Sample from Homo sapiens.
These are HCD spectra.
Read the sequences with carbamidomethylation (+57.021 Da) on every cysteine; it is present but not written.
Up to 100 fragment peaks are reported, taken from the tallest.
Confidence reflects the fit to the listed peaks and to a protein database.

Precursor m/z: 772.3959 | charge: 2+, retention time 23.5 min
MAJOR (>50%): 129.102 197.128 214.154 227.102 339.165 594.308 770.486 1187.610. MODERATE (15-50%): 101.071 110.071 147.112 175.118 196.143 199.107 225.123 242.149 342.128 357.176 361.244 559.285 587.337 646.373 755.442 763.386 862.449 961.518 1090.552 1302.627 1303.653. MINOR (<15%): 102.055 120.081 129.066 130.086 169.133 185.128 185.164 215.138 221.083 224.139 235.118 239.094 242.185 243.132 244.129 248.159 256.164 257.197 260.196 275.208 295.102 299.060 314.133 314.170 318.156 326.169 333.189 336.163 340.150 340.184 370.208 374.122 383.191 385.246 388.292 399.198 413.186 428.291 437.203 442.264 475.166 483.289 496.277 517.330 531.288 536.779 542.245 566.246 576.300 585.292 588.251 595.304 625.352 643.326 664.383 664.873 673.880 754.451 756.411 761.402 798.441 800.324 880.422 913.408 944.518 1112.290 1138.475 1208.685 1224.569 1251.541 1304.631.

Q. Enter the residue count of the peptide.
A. 13 residues.

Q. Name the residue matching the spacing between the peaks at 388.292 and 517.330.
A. Observed difference: 129.038. Matching residue: glutamate (E). Residue mass: 129.043.

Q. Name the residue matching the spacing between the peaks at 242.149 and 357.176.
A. Measured gap 115.027 versus residue mass 115.027: a match to aspartate (D).

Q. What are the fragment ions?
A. {"101.071": "a1", "102.055": "Imm-E", "129.102": "y1-H2O", "130.086": "y1-NH3", "147.112": "y1", "199.107": "internal PE-CO", "214.154": "a2", "215.138": "internal EI-CO", "224.139": "b2-H2O", "225.123": "b2-NH3", "227.102": "internal PE", "242.149": "b2", "242.185": "internal IK", "243.132": "internal EI", "257.197": "y2-H2O", "275.208": "y2", "326.169": "internal IDP", "339.165": "b3-H2O", "340.150": "b3-NH3", "342.128": "internal DPE", "357.176": "b3", "388.292": "y3", "437.203": "b4-NH3", "475.166": "internal TDEE", "517.330": "y4", "536.779": "y9-H2O^2+", "542.245": "internal PEVTD", "566.246": "b5-NH3", "594.308": "y10^2+", "646.373": "y5", "761.402": "y6", "763.386": "prec-H2O^2+", "862.449": "y7", "961.518": "y8", "1090.552": "y9", "1138.475": "b10-H2O", "1187.610": "y10", "1302.627": "y11"}

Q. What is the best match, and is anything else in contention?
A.
  QIDPEVTDEEIKK 99%